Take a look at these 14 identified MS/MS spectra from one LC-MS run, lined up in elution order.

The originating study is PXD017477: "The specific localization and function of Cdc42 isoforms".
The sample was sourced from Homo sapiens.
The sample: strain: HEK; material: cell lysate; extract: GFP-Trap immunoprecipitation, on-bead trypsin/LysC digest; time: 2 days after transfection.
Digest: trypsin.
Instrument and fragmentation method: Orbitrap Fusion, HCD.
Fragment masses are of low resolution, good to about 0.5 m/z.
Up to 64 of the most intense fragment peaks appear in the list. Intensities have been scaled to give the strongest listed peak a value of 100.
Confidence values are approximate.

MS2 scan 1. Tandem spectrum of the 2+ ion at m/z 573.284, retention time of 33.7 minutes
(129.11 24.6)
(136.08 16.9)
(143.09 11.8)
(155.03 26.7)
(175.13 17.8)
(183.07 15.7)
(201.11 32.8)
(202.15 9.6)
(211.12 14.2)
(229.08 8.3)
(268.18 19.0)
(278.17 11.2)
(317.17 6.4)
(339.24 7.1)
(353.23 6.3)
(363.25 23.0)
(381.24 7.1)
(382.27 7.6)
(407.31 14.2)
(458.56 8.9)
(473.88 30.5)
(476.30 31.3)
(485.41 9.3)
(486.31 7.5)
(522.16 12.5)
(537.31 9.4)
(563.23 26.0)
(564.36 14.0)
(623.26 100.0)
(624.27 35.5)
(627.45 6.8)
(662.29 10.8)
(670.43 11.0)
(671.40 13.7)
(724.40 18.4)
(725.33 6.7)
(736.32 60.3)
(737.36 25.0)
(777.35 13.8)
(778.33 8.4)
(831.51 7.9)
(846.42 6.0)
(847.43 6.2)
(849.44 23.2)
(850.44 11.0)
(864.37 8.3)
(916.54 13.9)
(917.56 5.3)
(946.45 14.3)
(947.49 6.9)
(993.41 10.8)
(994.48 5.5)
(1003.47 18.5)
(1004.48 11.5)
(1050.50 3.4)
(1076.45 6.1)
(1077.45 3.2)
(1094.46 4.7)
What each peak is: 143.09 -> b2+ | 175.13 -> y1+ | 183.07 -> b3-NH3+ | 278.17 -> y2+ | 382.27 -> a5+ | 407.31 -> y3+ | 473.88 -> y8++ | 522.16 -> y4+ | 623.26 -> y5+ | 624.27 -> y5+ 13C | 736.32 -> y6+ | 737.36 -> y6+ 13C | 831.51 -> y7-H2O+ | 849.44 -> y7+ | 946.45 -> y8+ | 947.49 -> y8+ 13C | 1003.47 -> y9+ | 1004.48 -> y9+ 13C
Plausible peptides:
1) AAGPLLTDECR [fairly high]
Taxon: Homo sapiens

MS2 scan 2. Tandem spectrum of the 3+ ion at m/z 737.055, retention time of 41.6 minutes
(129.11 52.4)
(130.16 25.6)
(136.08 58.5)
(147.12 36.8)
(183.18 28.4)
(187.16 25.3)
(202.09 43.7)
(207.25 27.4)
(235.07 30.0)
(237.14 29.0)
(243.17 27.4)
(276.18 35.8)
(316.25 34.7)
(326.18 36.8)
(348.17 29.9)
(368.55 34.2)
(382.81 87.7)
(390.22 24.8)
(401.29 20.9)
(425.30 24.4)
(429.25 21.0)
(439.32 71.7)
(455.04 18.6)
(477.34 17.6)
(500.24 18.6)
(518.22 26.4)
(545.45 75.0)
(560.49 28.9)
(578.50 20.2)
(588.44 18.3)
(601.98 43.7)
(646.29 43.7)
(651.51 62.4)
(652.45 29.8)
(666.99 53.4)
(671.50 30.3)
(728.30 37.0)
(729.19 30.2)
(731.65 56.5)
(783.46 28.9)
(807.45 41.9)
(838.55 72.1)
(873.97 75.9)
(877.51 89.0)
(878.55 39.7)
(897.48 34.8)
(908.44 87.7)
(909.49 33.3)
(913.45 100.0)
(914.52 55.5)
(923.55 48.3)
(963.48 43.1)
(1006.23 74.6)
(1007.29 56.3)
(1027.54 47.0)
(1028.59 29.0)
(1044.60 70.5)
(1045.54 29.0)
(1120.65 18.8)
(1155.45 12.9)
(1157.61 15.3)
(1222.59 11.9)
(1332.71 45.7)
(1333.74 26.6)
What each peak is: 129.11 -> y1-H2O+ | 147.12 -> y1+ | 326.18 -> b5++ | 382.81 -> b6++ | 390.22 -> y3+ | 439.32 -> b7++ | 455.04 -> y8++ | 477.34 -> y4+ | 545.45 -> b9++ | 578.50 -> b15+++ | 601.98 -> b10++ | 651.51 -> b11++ | 666.99 -> y12++ | 807.45 -> y7+ | 877.51 -> b7+ | 878.55 -> b7+ 13C | 908.44 -> y8+ | 909.49 -> y8+ 13C | 1120.65 -> y10+ | 1332.71 -> y12+ | 1333.74 -> y12+ 13C
Plausible peptides:
1) ENRNHLLPDIVTCVQSSRK [fairly high]
Taxon: Homo sapiens

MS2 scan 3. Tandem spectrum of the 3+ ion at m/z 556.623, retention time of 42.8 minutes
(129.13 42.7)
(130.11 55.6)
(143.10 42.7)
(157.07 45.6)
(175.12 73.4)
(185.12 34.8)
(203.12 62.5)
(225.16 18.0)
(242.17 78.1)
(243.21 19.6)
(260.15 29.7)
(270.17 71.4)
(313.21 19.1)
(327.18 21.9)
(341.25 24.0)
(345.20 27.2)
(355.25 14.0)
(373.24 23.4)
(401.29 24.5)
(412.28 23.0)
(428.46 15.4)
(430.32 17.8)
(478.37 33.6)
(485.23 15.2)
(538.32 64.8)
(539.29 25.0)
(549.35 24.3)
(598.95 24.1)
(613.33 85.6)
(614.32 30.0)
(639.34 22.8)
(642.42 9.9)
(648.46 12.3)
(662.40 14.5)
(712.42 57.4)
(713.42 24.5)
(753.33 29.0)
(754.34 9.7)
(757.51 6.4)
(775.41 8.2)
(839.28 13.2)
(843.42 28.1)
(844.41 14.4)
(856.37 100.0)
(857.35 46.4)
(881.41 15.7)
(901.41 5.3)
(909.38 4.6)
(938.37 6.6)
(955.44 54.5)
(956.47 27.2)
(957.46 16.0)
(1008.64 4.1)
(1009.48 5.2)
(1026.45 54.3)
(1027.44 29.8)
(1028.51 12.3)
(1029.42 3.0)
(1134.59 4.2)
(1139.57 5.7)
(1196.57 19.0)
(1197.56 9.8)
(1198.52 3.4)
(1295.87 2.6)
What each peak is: 157.07 -> y1-H2O+ | 175.12 -> y1+ | 185.12 -> b2-H2O+ | 203.12 -> b2+ | 242.17 -> b3-H2O+ | 260.15 -> b3+ | 345.20 -> a4+ | 355.25 -> b4-H2O+ | 373.24 -> b4+ | 478.37 -> y8++ | 538.32 -> y4+ | 539.29 -> y4+ 13C | 598.95 -> y11++ | 639.34 -> y5+ | 642.42 -> b7+ | 648.46 -> y12++ | 753.33 -> y6+ | 754.34 -> y6+ 13C | 839.28 -> y7-NH3+ | 856.37 -> y7+ | 857.35 -> y7+ 13C | 938.37 -> y8-NH3+ | 955.44 -> y8+ | 956.47 -> y8+ 13C | 1009.48 -> y9-NH3+ | 1026.45 -> y9+ | 1027.44 -> y9+ 13C | 1139.57 -> y10+ | 1196.57 -> y11+ | 1197.56 -> y11+ 13C
Plausible peptides:
1) TTGLVGLAVCNTPHER [fairly high]
Taxon: Homo sapiens

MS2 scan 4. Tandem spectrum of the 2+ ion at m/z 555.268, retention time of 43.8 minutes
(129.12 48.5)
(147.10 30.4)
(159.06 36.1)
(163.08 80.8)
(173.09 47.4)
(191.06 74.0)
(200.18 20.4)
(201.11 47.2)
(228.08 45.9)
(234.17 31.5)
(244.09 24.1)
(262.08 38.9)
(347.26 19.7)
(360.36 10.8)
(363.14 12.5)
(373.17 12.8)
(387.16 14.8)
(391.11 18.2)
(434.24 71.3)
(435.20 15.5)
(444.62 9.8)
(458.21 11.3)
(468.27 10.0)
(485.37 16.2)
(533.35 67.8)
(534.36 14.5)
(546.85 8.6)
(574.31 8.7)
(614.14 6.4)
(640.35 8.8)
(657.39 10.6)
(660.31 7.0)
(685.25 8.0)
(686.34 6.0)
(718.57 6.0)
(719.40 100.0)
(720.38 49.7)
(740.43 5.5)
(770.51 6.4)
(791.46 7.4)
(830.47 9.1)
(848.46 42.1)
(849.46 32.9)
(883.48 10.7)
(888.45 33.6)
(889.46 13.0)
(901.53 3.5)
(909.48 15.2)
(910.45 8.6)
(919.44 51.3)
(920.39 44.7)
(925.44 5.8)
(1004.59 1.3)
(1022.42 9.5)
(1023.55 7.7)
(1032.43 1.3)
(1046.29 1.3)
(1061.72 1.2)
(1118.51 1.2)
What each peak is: 129.12 -> y1-H2O+ | 147.10 -> y1+ | 159.06 -> imm. W | 163.08 -> a2+ | 173.09 -> b2-H2O+ | 191.06 -> b2+ | 234.17 -> y2+ | 244.09 -> b3-H2O+ | 262.08 -> b3+ | 347.26 -> y3+ | 360.36 -> y6++ | 363.14 -> a4+ | 373.17 -> b4-H2O+ | 391.11 -> b4+ | 434.24 -> y4+ | 435.20 -> y4+ 13C | 533.35 -> y5+ | 534.36 -> y5+ 13C | 719.40 -> y6+ | 720.38 -> y6+ 13C | 830.47 -> y7-H2O+ | 848.46 -> y7+ | 901.53 -> y8-H2O+ | 919.44 -> y8+ | 1022.42 -> y9+ | 1023.55 -> y9+ 13C
Plausible peptides:
1) SCAEWVSLSK [fairly high]
Taxon: Homo sapiens

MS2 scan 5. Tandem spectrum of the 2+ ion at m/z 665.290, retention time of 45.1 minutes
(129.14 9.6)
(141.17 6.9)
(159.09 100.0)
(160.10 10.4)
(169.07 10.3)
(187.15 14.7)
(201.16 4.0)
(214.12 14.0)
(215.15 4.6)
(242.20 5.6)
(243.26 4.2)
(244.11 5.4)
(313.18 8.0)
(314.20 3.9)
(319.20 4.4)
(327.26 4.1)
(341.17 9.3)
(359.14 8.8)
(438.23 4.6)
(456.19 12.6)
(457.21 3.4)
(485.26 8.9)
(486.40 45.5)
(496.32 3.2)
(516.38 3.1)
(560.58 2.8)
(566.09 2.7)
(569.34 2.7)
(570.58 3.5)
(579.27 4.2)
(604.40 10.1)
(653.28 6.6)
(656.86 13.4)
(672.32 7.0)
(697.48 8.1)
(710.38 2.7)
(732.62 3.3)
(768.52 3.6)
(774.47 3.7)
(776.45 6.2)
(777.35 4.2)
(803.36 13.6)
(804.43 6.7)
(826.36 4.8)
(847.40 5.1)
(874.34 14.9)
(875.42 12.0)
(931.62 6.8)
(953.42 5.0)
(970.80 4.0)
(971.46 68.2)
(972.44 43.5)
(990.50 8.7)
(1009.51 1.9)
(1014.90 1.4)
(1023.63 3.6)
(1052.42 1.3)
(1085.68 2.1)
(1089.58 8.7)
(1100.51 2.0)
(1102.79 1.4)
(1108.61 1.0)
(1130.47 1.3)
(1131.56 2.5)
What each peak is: 129.14 -> y1-H2O+ | 159.09 -> imm. W | 244.11 -> y2-H2O+ | 319.20 -> y3+ | 341.17 -> b3-H2O+ | 359.14 -> b3+ | 456.19 -> b4+ or y4+ | 486.40 -> y9++ | 569.34 -> y5+ | 579.27 -> y10++ | 672.32 -> y6+ | 803.36 -> y7+ | 804.43 -> y7+ 13C | 874.34 -> y8+ or b8+ | 953.42 -> y9-H2O+ | 971.46 -> y9+ | 972.44 -> y9+ 13C
Plausible peptides:
1) DGWPAMCIHGDK [fairly high]
Taxon: Homo sapiens

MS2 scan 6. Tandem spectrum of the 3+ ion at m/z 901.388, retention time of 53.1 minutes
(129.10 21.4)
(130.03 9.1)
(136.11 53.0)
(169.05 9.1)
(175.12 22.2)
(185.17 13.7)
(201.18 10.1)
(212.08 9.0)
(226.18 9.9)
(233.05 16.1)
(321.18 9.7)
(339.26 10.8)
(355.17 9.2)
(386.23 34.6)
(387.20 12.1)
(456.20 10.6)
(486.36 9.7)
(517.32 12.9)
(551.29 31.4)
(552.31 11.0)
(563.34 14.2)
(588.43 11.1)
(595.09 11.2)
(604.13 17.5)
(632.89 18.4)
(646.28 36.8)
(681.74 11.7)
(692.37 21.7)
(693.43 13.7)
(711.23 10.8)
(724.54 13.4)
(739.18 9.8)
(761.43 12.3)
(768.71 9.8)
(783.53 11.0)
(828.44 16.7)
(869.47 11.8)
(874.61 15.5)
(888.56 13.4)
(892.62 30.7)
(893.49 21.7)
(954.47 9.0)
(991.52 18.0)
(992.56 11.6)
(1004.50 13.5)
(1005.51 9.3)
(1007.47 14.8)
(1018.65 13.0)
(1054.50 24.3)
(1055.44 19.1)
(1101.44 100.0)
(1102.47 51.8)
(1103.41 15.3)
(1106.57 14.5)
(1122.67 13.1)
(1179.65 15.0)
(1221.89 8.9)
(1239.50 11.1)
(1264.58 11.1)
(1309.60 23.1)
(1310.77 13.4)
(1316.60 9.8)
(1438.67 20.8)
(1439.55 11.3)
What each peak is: 136.11 -> imm. Y | 175.12 -> y1+ | 185.17 -> a2+ | 386.23 -> y3+ | 387.20 -> y3+ 13C | 517.32 -> y4+ | 551.29 -> y9++ | 632.89 -> y10++ | 646.28 -> y5+ | 761.43 -> y6+ | 828.44 -> b7+ | 991.52 -> b8+ | 992.56 -> b8+ 13C | 1004.50 -> y8+ | 1005.51 -> y8+ 13C | 1101.44 -> y9+ | 1102.47 -> y9+ 13C | 1264.58 -> y10+ | 1309.60 -> b11+ | 1310.77 -> b11+ 13C | 1438.67 -> b12+ | 1439.55 -> b12+ 13C
Plausible peptides:
1) IVHSLDYYNTCEYPNEDEMPNR [fairly high]
Taxon: Homo sapiens

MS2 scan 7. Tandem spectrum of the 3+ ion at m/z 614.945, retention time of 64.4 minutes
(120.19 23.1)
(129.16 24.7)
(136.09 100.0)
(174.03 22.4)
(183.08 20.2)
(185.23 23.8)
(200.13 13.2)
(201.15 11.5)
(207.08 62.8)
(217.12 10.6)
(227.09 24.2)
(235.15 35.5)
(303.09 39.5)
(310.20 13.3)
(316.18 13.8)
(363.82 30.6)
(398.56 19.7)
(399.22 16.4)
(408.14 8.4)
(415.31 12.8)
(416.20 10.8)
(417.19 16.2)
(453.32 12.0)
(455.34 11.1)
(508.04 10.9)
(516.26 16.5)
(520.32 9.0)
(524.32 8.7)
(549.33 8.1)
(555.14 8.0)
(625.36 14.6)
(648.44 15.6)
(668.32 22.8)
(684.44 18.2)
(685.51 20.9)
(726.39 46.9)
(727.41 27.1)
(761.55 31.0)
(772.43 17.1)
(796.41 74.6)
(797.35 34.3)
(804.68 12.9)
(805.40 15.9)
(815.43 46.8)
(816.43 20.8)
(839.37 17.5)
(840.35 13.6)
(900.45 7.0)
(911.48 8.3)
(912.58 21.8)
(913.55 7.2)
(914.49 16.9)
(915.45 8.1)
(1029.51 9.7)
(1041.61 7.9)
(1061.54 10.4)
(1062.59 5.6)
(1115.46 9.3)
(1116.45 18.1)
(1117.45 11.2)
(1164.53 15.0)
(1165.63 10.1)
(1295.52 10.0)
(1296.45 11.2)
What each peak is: 120.19 -> imm. F | 129.16 -> y1-H2O+ | 136.09 -> imm. Y | 207.08 -> a2+ | 217.12 -> b2-H2O+ | 235.15 -> b2+ | 310.20 -> y2+ | 508.04 -> y12+++ | 648.44 -> y10++ | 668.32 -> y5+ | 761.55 -> y12++ | 815.43 -> y6+ | 816.43 -> y6+ 13C | 914.49 -> y7+ | 915.45 -> y7+ 13C | 1061.54 -> y8+ | 1062.59 -> y8+ 13C | 1164.53 -> y9+ | 1165.63 -> y9+ 13C | 1295.52 -> y10+
Plausible peptides:
1) YASPEMCFVFSDRYK [fairly high]
Taxon: Homo sapiens

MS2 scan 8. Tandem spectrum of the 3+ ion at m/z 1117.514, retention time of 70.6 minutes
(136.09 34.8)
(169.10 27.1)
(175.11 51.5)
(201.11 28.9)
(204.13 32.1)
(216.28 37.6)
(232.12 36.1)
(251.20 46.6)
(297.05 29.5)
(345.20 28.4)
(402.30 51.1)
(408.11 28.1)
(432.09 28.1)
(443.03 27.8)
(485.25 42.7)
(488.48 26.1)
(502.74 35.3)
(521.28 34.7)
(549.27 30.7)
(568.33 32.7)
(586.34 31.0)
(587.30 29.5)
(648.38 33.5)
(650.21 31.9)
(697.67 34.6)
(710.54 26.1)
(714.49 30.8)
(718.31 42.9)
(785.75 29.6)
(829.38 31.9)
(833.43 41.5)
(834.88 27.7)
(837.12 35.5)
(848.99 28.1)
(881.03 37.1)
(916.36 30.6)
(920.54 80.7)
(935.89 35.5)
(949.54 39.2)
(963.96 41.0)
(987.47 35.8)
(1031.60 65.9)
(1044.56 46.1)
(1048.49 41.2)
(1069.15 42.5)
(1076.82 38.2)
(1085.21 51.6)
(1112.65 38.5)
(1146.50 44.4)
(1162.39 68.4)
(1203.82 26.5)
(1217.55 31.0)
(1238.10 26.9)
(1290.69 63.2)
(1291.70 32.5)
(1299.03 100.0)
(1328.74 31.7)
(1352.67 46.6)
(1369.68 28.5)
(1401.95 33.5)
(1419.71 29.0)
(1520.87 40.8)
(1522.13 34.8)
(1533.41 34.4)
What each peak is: 136.09 -> imm. Y | 175.11 -> y1+ | 232.12 -> y2+ | 345.20 -> y3+ | 402.30 -> y4+ | 549.27 -> y5+ | 648.38 -> y6+ | 829.38 -> b8-H2O+ | 833.43 -> y8+ | 834.88 -> b16++ | 916.36 -> b17++ or b9-H2O+ | 920.54 -> y9+ | 935.89 -> y18++ | 1048.49 -> y10+ | 1162.39 -> y11+ | 1290.69 -> y13+ | 1291.70 -> y13+ 13C | 1352.67 -> b13+ | 1401.95 -> b27++
Plausible peptides:
1) LGTDKCDNSSMSLQMGYTQGANQSGQVFGLGR [fairly high]
Taxon: Homo sapiens

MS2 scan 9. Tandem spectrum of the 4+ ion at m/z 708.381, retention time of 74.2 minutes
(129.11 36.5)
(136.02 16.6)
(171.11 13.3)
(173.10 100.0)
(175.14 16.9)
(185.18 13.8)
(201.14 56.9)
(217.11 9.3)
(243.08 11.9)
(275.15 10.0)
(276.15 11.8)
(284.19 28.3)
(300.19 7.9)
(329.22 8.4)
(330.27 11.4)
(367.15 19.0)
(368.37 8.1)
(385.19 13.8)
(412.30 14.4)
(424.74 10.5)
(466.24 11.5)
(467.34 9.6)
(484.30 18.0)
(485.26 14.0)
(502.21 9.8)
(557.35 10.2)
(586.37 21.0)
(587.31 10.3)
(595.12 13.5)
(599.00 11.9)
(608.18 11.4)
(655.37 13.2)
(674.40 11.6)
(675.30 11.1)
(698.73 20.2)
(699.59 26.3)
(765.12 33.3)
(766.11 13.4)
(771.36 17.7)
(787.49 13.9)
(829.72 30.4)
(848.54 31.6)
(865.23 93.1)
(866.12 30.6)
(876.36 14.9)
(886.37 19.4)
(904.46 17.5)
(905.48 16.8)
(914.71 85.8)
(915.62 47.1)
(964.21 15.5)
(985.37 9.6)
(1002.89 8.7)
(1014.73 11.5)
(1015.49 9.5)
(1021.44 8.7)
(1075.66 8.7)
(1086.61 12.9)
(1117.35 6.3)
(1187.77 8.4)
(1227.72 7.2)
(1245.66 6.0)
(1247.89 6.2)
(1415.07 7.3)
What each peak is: 129.11 -> y1-H2O+ | 173.10 -> a2+ | 201.14 -> b2+ | 275.15 -> y2+ | 330.27 -> b3+ | 412.30 -> y3+ | 424.74 -> y7++ | 502.21 -> b5-H2O+ or b10++ | 595.12 -> y10++ | 674.40 -> b7+ | 765.12 -> y14++ | 771.36 -> y22+++ | 829.72 -> y15++ | 848.54 -> y7+ | 865.23 -> y16++ | 876.36 -> a9+ | 886.37 -> b9-H2O+ | 904.46 -> b9+ | 914.71 -> y17++ | 964.21 -> y18++ | 985.37 -> b10-H2O+ | 1014.73 -> y19++ | 1075.66 -> y9+ | 1227.72 -> y11-H2O+ | 1245.66 -> y11+
Plausible peptides:
1) SLESCPGETVVAEDPAGLKVPLLLHQK [fairly high]
Taxon: Homo sapiens

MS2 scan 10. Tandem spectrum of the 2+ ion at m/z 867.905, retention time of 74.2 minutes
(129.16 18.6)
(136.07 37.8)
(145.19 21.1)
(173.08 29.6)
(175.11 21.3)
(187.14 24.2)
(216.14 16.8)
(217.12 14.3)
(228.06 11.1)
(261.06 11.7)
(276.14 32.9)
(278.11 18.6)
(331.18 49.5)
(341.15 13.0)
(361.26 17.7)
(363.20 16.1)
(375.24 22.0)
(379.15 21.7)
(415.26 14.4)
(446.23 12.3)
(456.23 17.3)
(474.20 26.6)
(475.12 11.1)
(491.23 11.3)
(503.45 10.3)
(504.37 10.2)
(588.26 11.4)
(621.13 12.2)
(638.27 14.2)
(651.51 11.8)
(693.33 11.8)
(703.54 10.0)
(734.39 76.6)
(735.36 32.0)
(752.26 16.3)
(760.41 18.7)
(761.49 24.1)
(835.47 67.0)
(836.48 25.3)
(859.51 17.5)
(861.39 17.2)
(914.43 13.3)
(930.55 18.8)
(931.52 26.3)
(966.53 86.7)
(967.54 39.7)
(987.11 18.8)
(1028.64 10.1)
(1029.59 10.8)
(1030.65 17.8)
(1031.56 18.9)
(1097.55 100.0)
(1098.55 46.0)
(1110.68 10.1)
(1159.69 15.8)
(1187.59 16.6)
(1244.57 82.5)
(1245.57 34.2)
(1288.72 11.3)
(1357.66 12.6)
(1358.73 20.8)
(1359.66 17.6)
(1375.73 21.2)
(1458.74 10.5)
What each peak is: 136.07 -> imm. Y | 145.19 -> a2+ | 173.08 -> b2+ | 175.11 -> y1+ | 276.14 -> y2+ or b3+ | 375.24 -> y3+ | 456.23 -> y4-H2O+ | 474.20 -> b5-NH3+ or y4+ | 491.23 -> b5+ | 638.27 -> b6+ | 734.39 -> y6+ | 735.36 -> y6+ 13C | 752.26 -> b7-NH3+ | 835.47 -> y7+ | 836.48 -> y7+ 13C | 966.53 -> y8+ | 967.54 -> y8+ 13C | 1097.55 -> y9+ | 1098.55 -> y9+ 13C | 1244.57 -> y10+ | 1245.57 -> y10+ 13C | 1358.73 -> y11+ | 1359.66 -> y11+ 13C
Plausible peptides:
1) TACTNFMMTPYVVTR [fairly high]
Taxon: Homo sapiens

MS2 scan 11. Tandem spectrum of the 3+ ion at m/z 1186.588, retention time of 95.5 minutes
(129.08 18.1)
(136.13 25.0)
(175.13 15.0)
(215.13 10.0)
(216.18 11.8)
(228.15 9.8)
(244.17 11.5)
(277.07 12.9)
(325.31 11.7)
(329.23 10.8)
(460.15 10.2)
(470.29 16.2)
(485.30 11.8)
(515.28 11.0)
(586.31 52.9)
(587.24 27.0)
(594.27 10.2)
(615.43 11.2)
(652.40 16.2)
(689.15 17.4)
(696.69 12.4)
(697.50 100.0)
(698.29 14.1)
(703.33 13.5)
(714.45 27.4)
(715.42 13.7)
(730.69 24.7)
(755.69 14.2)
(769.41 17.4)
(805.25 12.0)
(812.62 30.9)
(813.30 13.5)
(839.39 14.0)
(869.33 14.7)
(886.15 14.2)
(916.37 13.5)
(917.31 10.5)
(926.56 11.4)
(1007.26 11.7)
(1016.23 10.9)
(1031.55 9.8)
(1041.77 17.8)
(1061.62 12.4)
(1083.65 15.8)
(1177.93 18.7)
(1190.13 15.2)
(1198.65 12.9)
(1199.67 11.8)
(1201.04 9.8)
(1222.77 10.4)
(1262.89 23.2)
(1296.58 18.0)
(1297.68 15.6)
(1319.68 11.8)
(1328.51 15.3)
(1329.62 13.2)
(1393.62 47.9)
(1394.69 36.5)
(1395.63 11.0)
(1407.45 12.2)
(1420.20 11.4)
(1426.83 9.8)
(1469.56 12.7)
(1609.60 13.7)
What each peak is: 136.13 -> imm. Y | 175.13 -> y1+ | 460.15 -> y4+ | 697.50 -> y13++ | 805.25 -> y15++ | 812.62 -> b13++ | 839.39 -> y7+ | 1296.58 -> y12+ | 1297.68 -> y12+ 13C | 1328.51 -> b11-NH3+ | 1329.62 -> b11-NH3+ 13C | 1393.62 -> y13+ | 1394.69 -> y13+ 13C | 1609.60 -> y15+
Plausible peptides:
1) QFLRDVDWGEVDYLIVDTPPGTSDEHLSVVR [fairly high]
Calculated monoisotopic mass: 3556.7474 Da | Taxon: Homo sapiens

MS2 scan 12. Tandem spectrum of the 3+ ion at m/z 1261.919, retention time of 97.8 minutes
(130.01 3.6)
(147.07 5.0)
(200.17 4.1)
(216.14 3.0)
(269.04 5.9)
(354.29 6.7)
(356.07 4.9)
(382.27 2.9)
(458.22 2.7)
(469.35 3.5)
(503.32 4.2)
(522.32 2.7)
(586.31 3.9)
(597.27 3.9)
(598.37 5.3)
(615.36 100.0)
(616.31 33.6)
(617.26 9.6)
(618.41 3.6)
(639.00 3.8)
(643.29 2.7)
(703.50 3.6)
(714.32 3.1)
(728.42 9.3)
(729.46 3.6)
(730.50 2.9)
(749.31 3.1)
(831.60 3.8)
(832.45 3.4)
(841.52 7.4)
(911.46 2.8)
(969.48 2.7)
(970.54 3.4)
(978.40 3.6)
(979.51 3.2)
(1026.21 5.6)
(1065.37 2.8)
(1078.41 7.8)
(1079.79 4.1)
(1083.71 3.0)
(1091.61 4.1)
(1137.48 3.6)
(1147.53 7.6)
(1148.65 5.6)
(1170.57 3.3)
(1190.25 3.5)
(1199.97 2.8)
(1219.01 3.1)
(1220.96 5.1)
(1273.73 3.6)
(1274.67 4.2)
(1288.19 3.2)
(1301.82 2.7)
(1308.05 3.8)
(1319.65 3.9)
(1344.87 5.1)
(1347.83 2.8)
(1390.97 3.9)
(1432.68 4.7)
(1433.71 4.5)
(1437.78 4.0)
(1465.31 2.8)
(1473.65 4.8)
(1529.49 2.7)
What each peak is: 147.07 -> y1+ | 216.14 -> y2-H2O+ | 597.27 -> y6-H2O+ | 598.37 -> y6-NH3+ | 615.36 -> y6+ | 616.31 -> y6+ 13C | 728.42 -> y7+ | 729.46 -> y7+ 13C | 841.52 -> y8+ | 969.48 -> y10+ | 1078.41 -> b11+ | 1083.71 -> y11+ | 1170.57 -> y12+ | 1273.73 -> y13+ | 1319.65 -> b13+ | 1432.68 -> b14+ | 1433.71 -> b14+ 13C | 1473.65 -> y15+
Plausible peptides:
1) ELSPHSGPSGEQLIQMETEEMEACSNGALIPGNLSK [fairly high]
Taxon: Homo sapiens

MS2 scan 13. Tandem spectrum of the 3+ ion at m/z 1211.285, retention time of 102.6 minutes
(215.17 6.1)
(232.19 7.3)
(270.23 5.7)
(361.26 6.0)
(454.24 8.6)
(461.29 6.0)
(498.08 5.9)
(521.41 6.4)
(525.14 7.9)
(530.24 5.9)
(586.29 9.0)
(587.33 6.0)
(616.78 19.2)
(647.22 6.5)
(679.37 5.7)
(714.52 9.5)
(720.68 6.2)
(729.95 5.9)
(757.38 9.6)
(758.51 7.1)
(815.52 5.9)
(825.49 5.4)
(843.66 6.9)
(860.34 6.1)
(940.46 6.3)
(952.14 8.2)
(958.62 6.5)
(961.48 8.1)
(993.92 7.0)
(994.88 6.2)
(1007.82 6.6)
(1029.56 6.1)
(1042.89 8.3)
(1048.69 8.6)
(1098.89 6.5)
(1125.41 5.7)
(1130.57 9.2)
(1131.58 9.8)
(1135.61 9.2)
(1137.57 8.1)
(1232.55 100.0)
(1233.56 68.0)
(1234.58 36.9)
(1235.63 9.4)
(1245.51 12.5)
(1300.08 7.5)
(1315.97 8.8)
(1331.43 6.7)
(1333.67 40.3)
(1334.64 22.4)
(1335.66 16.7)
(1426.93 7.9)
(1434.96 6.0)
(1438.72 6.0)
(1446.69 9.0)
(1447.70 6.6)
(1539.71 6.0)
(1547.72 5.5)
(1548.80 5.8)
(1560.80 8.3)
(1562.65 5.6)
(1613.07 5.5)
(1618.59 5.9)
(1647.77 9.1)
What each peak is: 215.17 -> y2-NH3+ | 232.19 -> y2+ | 361.26 -> y3+ | 461.29 -> b4+ | 530.24 -> b5-H2O+ | 616.78 -> y12++ | 647.22 -> b6+ | 757.38 -> y7+ | 860.34 -> y8+ | 961.48 -> y9+ | 1042.89 -> b20++ | 1130.57 -> b10+ | 1135.61 -> y11+ | 1232.55 -> y12+ | 1233.56 -> y12+ 13C | 1245.51 -> b11+ | 1333.67 -> y13+ | 1334.64 -> y13+ 13C | 1446.69 -> y14+ | 1447.70 -> y14+ 13C | 1547.72 -> y15+ | 1548.80 -> y15+ 13C | 1560.80 -> b14+ | 1647.77 -> b15+
Plausible peptides:
1) LSEMSVTLLRDPSMSPLGVATLTPSSTCPSLVEGR [fairly high]
Taxon: Homo sapiens

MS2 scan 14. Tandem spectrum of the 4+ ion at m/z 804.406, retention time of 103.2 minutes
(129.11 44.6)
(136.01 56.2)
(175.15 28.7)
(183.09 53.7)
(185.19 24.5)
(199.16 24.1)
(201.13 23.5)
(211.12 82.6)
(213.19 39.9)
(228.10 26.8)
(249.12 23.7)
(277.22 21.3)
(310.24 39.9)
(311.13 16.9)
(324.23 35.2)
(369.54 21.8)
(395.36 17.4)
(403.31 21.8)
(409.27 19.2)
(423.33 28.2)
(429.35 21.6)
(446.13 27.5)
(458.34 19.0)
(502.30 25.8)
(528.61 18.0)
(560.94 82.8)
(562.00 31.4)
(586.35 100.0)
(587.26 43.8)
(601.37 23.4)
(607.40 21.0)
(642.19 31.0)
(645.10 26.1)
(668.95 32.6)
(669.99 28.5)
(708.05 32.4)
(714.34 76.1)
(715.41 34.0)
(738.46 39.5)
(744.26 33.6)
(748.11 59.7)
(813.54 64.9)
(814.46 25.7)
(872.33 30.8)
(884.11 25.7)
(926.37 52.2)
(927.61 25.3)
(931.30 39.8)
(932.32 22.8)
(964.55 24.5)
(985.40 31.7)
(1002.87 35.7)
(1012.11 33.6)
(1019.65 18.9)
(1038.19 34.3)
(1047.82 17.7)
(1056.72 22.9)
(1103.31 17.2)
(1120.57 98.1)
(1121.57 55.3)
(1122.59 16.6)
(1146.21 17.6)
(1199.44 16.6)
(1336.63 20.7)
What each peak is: 175.15 -> y1+ | 183.09 -> a2+ | 211.12 -> b2+ | 324.23 -> b3+ | 403.31 -> y3+ | 423.33 -> b4+ | 502.30 -> y4+ | 560.94 -> y10++ | 601.37 -> y5+ | 668.95 -> y12++ | 738.46 -> y6+ | 964.55 -> y27+++ | 1038.19 -> y20++ | 1047.82 -> b20++ | 1120.57 -> y10+ | 1121.57 -> y10+ 13C | 1336.63 -> y12+
Plausible peptides:
1) LPLVVEDFVKDSGACFSASEPDAVHVVLDR [fairly high]
Taxon: Homo sapiens